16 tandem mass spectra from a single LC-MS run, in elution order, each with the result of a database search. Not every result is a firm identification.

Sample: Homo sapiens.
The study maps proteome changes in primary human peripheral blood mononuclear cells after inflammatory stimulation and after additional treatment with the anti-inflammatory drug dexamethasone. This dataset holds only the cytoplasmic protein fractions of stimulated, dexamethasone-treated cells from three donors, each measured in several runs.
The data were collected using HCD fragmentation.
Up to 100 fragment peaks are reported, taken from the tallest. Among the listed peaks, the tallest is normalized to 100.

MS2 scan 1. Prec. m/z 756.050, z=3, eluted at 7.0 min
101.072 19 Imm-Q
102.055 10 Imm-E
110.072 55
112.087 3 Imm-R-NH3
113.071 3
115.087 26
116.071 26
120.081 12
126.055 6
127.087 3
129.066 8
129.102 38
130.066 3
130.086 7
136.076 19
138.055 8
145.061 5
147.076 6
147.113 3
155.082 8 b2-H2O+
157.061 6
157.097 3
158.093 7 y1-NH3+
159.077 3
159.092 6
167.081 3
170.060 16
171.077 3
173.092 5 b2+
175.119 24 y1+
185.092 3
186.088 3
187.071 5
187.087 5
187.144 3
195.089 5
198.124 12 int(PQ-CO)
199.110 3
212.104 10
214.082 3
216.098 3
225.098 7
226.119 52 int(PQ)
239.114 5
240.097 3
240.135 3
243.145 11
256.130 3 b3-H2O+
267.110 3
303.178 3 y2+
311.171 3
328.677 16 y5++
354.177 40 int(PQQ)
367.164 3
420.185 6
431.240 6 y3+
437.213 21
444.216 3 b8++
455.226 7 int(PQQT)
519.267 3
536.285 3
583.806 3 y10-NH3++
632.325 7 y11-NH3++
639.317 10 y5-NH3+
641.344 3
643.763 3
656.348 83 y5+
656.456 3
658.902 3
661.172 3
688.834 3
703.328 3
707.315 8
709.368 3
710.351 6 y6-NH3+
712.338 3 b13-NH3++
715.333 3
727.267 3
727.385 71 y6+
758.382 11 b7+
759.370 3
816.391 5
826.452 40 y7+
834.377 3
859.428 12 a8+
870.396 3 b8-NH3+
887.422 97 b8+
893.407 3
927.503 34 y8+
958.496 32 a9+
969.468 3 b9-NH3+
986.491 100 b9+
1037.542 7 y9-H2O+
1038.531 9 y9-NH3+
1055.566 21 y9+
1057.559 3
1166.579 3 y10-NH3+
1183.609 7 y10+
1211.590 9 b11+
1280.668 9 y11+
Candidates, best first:
1) ATTARQEEVPQQTVAPQQQR [good, 90%]

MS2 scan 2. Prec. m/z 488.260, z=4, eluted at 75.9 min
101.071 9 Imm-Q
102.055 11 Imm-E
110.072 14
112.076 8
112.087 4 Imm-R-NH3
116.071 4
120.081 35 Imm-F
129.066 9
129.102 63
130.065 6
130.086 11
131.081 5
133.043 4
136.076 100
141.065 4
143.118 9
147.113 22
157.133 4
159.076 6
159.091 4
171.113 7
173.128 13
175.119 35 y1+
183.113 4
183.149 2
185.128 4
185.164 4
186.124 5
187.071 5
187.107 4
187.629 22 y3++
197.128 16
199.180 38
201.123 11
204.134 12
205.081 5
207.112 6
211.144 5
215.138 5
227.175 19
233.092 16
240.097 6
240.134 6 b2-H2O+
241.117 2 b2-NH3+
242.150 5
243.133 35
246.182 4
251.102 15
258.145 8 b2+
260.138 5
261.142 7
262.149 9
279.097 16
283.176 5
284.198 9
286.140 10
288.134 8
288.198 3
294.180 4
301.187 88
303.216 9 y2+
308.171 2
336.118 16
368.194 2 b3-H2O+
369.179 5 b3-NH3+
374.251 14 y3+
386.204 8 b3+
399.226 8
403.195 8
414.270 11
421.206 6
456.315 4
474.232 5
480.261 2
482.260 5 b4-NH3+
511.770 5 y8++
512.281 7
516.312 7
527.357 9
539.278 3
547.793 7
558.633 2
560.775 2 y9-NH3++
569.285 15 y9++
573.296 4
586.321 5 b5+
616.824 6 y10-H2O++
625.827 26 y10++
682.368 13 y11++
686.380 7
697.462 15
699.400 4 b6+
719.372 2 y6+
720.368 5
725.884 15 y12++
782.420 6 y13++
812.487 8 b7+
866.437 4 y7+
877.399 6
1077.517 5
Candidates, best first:
1) KEQLSLLDRFTEDAKR selected as M+1 [good, 90%]

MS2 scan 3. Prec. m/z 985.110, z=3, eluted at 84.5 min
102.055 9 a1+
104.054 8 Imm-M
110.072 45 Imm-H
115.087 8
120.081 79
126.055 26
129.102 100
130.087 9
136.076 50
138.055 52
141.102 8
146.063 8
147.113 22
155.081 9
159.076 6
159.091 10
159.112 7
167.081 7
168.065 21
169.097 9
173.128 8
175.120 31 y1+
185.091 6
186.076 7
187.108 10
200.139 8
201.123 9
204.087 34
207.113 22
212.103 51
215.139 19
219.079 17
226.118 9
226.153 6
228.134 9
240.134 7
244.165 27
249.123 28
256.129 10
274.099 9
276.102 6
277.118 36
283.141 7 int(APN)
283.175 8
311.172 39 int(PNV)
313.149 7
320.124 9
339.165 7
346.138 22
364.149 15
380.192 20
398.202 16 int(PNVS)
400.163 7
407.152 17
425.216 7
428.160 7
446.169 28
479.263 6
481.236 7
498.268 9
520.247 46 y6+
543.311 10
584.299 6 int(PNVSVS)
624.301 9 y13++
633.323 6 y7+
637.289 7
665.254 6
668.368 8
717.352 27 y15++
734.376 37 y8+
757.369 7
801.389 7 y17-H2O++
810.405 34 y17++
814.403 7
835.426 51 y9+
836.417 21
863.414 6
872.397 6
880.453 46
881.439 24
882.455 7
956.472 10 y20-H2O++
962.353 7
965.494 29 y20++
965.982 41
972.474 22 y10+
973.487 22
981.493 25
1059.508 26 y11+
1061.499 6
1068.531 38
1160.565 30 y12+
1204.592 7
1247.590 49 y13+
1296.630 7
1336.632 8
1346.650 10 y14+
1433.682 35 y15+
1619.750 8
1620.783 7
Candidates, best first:
1) ESRM[Oxidation]SGEC[Carbamidomethyl]APNVSVSVSTSHTTISGGGSR [good, 90%]

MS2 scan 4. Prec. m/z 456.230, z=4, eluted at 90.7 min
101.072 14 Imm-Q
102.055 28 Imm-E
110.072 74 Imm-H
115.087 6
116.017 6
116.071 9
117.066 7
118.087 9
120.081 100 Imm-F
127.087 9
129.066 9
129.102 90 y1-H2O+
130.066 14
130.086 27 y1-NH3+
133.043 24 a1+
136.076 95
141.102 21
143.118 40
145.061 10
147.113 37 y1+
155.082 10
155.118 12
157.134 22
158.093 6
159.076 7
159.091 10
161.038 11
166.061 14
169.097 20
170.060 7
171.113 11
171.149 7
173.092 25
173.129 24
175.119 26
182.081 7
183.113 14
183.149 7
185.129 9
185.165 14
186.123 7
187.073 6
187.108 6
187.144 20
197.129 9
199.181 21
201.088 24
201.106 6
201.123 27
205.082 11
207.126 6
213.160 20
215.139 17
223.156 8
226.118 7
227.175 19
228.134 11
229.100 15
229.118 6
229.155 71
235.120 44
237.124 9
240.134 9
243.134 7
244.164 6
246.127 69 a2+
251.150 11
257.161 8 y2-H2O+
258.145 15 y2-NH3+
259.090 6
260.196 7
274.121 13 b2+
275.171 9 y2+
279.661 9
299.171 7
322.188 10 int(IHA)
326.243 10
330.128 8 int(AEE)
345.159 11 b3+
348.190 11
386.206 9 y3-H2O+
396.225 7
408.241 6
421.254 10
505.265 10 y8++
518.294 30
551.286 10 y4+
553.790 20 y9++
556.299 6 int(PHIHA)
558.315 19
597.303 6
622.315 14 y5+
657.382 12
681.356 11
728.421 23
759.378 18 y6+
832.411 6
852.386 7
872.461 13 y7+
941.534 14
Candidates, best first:
1) C[Carbamidomethyl]LAEELPHIHAFEQK [firm, 99%]

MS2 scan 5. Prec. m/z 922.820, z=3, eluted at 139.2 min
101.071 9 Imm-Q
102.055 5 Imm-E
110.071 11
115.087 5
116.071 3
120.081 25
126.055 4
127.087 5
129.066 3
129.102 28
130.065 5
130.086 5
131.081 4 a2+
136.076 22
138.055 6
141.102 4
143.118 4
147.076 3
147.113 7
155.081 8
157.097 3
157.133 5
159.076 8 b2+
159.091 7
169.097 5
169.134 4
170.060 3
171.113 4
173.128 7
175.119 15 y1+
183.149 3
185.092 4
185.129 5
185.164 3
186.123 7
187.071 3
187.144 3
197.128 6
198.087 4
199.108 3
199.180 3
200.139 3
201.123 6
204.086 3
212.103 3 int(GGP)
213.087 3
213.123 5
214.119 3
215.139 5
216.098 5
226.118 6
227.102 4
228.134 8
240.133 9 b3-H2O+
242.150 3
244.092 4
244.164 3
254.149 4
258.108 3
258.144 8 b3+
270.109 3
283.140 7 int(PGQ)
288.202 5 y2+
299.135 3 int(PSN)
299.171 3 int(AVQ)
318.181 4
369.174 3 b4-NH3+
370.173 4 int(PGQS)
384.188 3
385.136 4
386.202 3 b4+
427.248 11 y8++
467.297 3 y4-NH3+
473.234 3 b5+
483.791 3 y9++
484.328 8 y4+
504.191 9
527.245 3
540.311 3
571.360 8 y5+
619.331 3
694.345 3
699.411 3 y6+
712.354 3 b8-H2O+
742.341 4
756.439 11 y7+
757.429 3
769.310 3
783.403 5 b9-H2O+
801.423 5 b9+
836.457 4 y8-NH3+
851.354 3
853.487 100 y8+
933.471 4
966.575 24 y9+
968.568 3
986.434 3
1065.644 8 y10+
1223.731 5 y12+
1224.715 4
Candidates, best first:
1) SAVQSGSLALSGGPSNEGTVLPGQSPVLR selected as M+1 [good, 90%]

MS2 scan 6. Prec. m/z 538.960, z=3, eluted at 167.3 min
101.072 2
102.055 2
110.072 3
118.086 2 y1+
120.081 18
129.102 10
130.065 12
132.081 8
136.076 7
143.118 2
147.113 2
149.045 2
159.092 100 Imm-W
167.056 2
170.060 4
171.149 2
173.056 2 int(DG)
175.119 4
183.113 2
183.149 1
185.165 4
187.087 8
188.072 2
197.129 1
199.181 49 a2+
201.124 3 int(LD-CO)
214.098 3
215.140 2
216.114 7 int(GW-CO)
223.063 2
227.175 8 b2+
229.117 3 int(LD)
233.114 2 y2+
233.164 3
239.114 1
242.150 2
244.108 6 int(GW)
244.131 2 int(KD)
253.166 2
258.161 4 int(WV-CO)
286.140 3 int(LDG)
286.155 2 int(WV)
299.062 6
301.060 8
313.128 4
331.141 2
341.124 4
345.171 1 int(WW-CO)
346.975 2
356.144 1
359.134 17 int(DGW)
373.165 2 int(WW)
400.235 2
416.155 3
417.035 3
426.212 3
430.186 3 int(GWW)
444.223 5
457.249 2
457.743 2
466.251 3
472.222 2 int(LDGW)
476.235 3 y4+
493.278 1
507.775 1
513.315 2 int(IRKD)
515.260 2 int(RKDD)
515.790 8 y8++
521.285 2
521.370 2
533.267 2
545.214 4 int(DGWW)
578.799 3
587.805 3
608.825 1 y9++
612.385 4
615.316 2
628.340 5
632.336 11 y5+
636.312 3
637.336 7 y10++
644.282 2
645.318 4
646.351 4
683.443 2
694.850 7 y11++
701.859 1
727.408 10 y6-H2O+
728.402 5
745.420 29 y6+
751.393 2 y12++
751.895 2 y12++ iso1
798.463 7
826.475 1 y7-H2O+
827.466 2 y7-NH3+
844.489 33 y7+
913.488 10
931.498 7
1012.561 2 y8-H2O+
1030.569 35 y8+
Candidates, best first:
1) LLDGWWVIRKDDV [firm, 99%]

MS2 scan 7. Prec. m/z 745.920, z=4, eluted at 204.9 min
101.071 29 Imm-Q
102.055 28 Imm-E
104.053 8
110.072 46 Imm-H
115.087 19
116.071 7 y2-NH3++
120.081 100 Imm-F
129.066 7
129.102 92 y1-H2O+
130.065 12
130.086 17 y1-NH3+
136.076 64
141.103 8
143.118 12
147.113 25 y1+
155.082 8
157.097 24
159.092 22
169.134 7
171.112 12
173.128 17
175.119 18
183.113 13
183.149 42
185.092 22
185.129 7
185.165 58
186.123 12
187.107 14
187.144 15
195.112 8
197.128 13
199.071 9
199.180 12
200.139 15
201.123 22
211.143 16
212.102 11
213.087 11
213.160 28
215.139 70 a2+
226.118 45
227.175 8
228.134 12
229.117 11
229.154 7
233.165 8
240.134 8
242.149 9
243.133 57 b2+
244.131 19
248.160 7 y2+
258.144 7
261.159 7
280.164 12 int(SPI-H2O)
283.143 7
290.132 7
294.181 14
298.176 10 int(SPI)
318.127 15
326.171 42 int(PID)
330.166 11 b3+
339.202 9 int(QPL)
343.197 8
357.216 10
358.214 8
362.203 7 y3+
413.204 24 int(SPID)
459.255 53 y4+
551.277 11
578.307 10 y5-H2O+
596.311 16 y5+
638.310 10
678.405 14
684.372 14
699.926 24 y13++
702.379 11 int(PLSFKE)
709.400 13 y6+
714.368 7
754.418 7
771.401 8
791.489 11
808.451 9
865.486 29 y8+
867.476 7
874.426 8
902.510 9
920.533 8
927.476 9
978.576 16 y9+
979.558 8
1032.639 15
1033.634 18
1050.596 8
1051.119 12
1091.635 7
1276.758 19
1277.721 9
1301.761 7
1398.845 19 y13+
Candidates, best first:
1) LESPIDPQPLSFKEPPLLLGVLHPNTK selected as M+1 [good, 90%]

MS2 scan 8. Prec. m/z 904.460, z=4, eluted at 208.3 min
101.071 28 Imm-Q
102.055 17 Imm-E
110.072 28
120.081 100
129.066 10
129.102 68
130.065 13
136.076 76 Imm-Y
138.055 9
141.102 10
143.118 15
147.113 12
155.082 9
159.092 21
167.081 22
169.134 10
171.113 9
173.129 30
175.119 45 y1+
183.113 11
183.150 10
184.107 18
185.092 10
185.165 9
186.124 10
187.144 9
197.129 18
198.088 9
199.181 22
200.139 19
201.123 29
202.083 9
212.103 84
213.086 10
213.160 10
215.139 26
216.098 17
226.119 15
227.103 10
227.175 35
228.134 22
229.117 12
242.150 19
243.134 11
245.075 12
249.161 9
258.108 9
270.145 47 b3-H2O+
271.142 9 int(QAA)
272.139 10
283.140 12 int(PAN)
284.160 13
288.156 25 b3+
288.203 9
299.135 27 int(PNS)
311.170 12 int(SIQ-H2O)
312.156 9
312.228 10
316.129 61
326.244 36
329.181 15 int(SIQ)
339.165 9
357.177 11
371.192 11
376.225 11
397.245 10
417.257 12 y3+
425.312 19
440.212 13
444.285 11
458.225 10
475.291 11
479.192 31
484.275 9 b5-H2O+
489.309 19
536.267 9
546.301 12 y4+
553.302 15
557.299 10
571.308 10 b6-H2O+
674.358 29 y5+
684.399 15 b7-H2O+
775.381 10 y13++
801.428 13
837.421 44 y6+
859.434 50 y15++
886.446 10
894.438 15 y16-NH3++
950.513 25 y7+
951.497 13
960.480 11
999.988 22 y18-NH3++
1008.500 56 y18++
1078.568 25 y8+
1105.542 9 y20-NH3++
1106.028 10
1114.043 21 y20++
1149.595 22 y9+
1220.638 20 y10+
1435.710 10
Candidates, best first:
1) SSILTSIQSLLDEPNPNSPANSQAAQLYQENKR selected as M+1 [good, 90%]

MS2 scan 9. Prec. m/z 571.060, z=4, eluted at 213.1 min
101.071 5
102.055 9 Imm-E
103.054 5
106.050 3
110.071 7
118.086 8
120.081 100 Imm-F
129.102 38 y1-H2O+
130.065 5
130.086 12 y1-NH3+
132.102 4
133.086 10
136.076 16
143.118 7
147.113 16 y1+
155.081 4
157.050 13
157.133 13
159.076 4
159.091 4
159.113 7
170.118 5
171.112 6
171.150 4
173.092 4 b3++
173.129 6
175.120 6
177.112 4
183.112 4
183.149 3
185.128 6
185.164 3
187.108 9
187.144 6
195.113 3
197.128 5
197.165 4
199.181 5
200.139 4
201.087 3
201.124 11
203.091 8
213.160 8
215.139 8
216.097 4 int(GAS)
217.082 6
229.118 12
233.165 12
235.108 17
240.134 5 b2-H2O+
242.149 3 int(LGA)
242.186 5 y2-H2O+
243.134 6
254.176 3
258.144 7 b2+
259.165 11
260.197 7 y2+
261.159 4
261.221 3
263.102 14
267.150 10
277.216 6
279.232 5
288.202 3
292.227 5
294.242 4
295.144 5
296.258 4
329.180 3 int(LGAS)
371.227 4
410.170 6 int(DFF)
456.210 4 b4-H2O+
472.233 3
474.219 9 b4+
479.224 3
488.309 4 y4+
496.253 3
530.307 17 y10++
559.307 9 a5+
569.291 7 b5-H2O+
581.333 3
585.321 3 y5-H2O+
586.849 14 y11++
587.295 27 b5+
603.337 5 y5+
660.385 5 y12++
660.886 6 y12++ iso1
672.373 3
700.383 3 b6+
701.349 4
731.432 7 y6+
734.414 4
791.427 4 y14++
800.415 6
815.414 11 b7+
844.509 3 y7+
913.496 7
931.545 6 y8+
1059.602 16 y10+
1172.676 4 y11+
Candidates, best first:
1) KESEIIDFFLGASLKDEVLK [good, 90%]

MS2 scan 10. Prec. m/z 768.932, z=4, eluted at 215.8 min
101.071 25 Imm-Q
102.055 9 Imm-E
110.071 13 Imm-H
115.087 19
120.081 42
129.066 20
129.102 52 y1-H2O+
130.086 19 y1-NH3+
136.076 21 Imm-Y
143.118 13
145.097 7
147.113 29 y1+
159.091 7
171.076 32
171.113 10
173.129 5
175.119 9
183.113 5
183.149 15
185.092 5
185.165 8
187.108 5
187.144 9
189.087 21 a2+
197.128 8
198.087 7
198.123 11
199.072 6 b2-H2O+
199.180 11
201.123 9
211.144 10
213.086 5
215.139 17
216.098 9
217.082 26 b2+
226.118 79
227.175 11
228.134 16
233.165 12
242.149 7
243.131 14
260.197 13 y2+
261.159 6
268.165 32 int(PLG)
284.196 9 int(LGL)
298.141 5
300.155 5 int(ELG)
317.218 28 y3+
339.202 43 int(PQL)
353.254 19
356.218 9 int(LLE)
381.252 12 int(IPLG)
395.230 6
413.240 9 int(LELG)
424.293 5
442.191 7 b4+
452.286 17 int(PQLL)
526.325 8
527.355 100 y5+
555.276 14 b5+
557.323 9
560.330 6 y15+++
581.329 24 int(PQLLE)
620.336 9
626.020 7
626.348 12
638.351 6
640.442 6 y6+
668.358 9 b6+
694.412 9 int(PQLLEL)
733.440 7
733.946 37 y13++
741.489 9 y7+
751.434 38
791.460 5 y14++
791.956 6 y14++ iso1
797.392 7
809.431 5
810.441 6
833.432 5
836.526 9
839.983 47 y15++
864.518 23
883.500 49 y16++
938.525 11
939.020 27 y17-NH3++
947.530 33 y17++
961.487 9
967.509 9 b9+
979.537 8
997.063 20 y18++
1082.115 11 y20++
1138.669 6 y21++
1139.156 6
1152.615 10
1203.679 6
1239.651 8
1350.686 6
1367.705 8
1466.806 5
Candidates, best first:
1) TDPQLLELGLVQSPDGHRLYVTIPLGIK [firm, 99%]

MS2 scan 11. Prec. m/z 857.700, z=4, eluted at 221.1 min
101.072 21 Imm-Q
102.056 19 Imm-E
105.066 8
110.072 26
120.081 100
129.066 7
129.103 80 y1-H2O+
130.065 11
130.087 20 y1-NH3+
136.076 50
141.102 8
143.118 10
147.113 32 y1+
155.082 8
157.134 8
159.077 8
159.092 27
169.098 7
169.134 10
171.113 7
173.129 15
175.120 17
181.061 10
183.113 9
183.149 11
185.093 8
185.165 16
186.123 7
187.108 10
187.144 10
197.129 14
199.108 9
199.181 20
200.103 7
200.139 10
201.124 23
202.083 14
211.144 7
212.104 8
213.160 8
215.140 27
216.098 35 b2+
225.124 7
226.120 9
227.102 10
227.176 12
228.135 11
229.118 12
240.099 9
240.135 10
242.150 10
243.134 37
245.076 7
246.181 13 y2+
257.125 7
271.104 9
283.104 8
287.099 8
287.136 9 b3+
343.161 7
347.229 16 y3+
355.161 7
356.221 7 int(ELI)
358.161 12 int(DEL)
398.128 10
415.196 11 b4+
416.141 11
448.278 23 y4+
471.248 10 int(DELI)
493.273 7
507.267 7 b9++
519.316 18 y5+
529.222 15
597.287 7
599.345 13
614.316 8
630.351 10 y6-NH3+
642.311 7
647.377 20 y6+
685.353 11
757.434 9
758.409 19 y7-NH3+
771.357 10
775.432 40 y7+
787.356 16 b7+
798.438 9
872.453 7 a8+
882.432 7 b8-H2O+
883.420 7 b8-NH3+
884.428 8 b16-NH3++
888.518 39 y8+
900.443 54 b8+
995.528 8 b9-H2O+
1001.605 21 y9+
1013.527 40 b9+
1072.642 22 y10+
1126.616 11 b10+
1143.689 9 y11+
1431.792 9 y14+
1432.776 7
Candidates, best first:
1) SQAQKDELILEGN[Deamidated]DIELVSNSAALIQQATTVK [tentative, 55%]
2) SQAQKDELILEGNDIELVSN[Deamidated]SAALIQQATTVK [tentative, 45%]

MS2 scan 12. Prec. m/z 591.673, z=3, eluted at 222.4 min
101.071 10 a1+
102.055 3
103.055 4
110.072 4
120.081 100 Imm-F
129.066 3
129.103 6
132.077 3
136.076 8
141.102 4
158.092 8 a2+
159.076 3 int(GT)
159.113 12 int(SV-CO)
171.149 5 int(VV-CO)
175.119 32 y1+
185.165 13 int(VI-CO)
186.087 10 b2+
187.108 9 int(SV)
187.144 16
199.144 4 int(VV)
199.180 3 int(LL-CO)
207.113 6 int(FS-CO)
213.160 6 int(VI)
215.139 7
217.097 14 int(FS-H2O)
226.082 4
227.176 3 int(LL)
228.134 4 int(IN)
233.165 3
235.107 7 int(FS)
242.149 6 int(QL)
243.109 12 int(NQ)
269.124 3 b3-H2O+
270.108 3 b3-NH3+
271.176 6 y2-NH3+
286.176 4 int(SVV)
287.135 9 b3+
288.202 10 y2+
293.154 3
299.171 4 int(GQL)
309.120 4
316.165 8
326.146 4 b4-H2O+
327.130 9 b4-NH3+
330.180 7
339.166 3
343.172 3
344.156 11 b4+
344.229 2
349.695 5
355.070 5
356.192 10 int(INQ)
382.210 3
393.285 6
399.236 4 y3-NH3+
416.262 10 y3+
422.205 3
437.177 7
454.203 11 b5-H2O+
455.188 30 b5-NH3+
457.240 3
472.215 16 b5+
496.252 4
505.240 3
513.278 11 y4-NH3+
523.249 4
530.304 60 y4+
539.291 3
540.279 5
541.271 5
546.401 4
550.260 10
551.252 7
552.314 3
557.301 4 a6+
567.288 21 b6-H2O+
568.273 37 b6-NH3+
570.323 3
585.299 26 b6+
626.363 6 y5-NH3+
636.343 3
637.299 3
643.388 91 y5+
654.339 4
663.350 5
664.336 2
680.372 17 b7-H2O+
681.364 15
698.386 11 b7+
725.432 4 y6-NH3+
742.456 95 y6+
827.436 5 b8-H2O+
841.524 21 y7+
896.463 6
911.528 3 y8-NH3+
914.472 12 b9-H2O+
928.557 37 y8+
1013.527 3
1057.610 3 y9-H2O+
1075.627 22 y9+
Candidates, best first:
1) QGTGQLLFSVVINQLR [firm, 99%]

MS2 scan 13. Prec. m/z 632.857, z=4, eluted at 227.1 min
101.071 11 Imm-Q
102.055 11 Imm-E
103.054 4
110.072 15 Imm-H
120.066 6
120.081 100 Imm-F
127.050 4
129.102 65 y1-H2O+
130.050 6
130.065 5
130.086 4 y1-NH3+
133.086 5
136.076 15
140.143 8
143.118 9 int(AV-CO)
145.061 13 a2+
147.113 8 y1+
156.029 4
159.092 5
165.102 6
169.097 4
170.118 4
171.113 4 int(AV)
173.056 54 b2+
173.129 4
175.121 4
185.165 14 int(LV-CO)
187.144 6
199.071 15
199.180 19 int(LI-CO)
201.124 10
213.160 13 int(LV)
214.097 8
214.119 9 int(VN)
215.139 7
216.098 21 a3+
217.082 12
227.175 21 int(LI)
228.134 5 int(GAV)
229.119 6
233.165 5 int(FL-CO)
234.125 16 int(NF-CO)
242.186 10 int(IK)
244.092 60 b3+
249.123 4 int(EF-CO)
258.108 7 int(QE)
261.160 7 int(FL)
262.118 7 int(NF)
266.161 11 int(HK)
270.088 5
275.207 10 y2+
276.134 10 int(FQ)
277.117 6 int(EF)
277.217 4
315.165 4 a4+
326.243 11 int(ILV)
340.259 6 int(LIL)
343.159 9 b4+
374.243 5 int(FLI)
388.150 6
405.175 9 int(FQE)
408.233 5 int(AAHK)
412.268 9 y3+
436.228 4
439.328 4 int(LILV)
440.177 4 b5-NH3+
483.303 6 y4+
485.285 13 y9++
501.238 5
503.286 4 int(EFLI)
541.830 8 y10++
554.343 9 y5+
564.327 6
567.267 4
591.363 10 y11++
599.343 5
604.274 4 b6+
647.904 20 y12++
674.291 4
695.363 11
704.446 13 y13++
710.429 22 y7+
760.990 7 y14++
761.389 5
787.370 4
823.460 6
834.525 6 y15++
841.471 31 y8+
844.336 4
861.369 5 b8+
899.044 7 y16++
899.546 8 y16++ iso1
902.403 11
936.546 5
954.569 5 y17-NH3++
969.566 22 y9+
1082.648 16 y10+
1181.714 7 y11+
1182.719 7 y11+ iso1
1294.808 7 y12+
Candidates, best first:
1) DGAVNFQEFLILVIKMGVAAHKK [firm, 99%]

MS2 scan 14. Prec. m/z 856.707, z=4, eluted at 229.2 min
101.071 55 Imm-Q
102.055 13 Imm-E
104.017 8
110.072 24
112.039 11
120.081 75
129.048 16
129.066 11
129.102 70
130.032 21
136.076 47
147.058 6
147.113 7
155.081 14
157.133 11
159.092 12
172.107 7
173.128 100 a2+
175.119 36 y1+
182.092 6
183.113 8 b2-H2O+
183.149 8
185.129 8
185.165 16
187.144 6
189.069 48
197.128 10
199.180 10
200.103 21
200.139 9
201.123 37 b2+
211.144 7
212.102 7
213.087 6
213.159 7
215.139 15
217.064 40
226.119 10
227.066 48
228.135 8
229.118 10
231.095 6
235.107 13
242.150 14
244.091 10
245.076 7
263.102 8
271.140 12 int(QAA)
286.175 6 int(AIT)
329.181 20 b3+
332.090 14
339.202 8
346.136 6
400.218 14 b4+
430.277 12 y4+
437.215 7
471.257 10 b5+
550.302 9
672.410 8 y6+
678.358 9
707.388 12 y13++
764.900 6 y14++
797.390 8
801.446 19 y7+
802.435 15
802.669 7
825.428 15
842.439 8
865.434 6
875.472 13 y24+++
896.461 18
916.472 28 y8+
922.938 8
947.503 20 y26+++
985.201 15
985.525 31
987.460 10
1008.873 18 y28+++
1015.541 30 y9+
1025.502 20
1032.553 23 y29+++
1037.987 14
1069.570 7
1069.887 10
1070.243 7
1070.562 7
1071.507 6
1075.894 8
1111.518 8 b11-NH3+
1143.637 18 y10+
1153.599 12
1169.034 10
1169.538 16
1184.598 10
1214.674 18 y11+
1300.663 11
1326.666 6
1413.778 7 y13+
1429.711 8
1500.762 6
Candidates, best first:
1) SLQAAITDAEQRGELALKDAQAKVDELEAALR [firm, 99%]

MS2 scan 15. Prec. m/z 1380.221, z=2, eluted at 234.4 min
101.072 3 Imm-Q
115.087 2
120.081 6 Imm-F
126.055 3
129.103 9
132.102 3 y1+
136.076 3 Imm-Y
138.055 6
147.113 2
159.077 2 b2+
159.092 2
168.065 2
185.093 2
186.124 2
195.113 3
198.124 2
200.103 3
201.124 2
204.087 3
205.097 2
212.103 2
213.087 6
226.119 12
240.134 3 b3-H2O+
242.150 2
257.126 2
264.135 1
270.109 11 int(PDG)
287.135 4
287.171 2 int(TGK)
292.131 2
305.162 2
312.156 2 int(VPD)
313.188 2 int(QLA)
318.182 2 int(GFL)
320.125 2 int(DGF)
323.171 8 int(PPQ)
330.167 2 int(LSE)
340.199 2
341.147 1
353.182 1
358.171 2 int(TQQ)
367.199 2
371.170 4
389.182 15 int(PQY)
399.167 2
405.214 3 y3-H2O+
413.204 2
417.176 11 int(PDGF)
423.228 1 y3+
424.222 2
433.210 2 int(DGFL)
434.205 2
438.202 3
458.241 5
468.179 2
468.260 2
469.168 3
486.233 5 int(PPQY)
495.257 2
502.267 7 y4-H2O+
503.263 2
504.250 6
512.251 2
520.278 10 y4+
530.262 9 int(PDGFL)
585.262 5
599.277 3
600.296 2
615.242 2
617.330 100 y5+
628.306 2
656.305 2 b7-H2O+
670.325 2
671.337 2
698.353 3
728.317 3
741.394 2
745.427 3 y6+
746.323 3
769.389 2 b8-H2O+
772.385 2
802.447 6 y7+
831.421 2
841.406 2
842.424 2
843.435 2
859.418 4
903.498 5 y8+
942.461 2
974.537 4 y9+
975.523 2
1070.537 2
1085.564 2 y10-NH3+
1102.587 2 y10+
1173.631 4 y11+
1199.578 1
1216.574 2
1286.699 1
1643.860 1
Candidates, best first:
1) ASVPDGFLSELTQQLAQATGKPPQYI [firm, 99%]

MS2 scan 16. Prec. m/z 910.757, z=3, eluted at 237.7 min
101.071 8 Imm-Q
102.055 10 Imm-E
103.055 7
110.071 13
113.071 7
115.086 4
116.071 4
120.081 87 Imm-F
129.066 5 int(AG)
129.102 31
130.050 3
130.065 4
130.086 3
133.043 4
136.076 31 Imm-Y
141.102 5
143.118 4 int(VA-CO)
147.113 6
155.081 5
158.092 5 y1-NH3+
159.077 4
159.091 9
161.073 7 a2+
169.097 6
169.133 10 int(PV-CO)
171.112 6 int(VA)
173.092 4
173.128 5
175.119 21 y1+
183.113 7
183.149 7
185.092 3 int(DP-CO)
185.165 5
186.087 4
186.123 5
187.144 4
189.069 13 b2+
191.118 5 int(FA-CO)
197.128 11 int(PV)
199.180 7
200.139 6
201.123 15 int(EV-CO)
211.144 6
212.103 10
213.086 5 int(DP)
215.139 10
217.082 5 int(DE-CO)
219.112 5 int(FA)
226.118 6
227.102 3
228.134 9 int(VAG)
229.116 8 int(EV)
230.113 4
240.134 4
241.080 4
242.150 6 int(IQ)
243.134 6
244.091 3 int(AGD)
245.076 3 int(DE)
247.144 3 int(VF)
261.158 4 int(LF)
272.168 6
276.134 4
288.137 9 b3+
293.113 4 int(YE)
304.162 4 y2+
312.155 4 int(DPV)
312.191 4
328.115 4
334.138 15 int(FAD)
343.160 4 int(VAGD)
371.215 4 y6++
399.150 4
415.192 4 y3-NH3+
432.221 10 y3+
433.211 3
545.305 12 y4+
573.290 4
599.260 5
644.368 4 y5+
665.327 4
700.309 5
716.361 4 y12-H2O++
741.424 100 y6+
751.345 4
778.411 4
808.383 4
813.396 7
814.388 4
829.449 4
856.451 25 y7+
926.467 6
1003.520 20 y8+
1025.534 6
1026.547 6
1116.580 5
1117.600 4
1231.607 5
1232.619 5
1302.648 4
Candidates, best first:
1) GMVAGDEETYEVFADLFDPVIQER [good, 90%]